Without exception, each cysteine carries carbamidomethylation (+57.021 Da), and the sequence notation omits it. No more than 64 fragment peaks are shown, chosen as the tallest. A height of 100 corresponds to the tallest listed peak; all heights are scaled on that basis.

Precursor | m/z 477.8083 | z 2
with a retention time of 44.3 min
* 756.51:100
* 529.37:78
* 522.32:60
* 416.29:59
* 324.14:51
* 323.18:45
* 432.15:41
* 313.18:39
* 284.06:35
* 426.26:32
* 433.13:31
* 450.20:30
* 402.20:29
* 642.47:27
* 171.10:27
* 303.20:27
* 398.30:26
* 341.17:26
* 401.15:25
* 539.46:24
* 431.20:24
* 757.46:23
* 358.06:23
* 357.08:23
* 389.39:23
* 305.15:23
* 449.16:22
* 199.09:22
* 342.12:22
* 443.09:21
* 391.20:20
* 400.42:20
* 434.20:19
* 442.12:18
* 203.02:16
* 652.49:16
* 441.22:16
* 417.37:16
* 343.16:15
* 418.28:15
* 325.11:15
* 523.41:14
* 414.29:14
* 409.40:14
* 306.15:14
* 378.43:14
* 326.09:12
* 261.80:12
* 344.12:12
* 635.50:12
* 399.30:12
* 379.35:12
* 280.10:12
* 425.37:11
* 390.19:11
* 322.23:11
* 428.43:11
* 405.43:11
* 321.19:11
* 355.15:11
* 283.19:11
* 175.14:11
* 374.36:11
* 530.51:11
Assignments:
  175.14 y1 +R
  303.20 y2 +Q
  416.29 y3 +L
  529.37 y4 +L
  642.47 y5 +I
  756.51 y6 +N
  428.43 y7²⁺ +V
  199.09 b2 +VV
  313.18 b3 +N
  426.26 b4 +I
  539.46 b5 +L
  652.49 b6 +L
  522.32 b5-NH3
  171.10 a2
  398.30 y3-H2O or a4
  417.37 y3 iso1
  523.41 b5-NH3 iso1
  530.51 y4 iso1
  757.46 y6 iso1
ID: VVNILLQR
Certainty: 99%
Elemental formula: C43H79N13O11
Calculated mass: 953.6022 Da
Intensity explained: 42%
Backbone bonds with an ion: 7 of 7
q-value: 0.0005
From protein: Clathrin heavy chain (TCDM_03193, V5BJW2)
Residues: 490-497
Neutral mass: 953.602 Da
Order not shown by the fragments: none

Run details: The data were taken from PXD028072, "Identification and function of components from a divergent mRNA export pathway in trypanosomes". The sample was obtained from Trypanosoma cruzi Dm28c. Proteolysis was carried out with trypsin. The peptides were measured on LTQ Orbitrap XL ETD. Fragments were measured at unit resolution, so match them within 0.5 m/z.